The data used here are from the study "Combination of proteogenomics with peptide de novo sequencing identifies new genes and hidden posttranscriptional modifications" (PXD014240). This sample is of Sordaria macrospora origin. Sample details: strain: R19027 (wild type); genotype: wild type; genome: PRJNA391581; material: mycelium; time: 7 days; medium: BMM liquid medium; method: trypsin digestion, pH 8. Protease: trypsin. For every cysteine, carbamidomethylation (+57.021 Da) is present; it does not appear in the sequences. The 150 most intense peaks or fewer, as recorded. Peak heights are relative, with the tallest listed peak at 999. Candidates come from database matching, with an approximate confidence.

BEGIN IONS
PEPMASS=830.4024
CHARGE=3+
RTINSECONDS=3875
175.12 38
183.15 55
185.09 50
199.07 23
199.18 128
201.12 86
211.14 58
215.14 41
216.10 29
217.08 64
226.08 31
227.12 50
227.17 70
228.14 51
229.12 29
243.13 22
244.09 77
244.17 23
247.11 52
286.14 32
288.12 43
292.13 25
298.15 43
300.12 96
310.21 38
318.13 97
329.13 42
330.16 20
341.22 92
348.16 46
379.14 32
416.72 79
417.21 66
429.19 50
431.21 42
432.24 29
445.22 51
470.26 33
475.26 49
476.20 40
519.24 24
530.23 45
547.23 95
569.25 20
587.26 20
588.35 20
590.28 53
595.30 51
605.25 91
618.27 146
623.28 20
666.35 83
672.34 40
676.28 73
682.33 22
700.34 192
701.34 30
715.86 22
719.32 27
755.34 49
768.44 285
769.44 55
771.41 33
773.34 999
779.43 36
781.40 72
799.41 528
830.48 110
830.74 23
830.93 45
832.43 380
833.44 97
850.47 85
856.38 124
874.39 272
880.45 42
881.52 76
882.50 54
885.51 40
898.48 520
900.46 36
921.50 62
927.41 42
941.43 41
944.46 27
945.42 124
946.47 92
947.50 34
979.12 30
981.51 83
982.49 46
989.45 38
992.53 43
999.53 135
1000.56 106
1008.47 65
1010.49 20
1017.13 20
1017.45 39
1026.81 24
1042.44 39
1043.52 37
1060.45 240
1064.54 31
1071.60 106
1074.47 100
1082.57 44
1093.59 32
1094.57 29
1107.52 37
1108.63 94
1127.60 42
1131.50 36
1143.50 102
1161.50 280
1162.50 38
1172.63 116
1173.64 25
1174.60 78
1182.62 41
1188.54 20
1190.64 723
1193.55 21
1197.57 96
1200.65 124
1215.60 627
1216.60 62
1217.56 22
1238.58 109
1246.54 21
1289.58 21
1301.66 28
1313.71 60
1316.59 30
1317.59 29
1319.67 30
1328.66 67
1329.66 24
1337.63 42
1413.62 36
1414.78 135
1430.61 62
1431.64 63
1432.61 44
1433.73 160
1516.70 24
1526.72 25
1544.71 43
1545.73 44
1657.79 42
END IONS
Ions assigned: 227.12 (y2 +AH); 445.22 (y4 +FA); 605.25 (y5 +C); 676.28 (y6 +A); 773.34 (y7 +P); 874.39 (y8 +T); 945.42 (y9 +A); 1060.45 (y10 +D); 1161.50 (y11 +T); 292.13 (b3 +AGY); 429.19 (b4 +H); 530.23 (b5 +T); 587.26 (b6 +G); 700.34 (b7 +L); 799.41 (b8 +V); 898.48 (b9 +V); 999.53 (b10 +T); 1215.60 (b12 +TD); 856.38 (y8-H2O); 927.41 (y9-H2O); 1042.44 (y10-H2O); 1143.50 (y11-H2O); 682.33 (b7-H2O); 781.40 (b8-H2O); 981.51 (b10-H2O); 1082.57 (b11-H2O); 672.34 (a7); 771.41 (a8); 199.07 (internal TD-H2O); 201.12 (internal VT); 215.14 (internal IT); 217.08 (internal TD); 229.12 (internal DI); 288.12 (internal TDA); 300.12 (internal TTD-H2O); 318.13 (internal TTD); 329.13 (internal PAC); 379.14 (internal ACF); 431.21 (internal TTDI); 476.20 (internal PACF); 547.23 (internal PACFA); 618.27 (internal PACFAA); 701.34 (b7 13C); 1162.50 (y11 13C); 1216.60 (b12 13C)
Best candidate: AGYHTGLVVTTDITDATPACFAAH (highly likely)
Chemical formula: C109H165N29O36S
Calculated mass: 2488.1693 Da
Precursor mass error: +6.5 ppm
Matched intensity: 47%
Backbone bonds with an ion: 18 of 23
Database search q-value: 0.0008
Protein: Alkaline phosphatase (SMACR_01952, A0A8S8ZLL2)
Location: 187-210
Species: Sordaria macrospora
Peptide ends: one end was not made by the enzyme
Stretches of unproven order: A1-Y3, T11-D12, F21-A22, A23-H24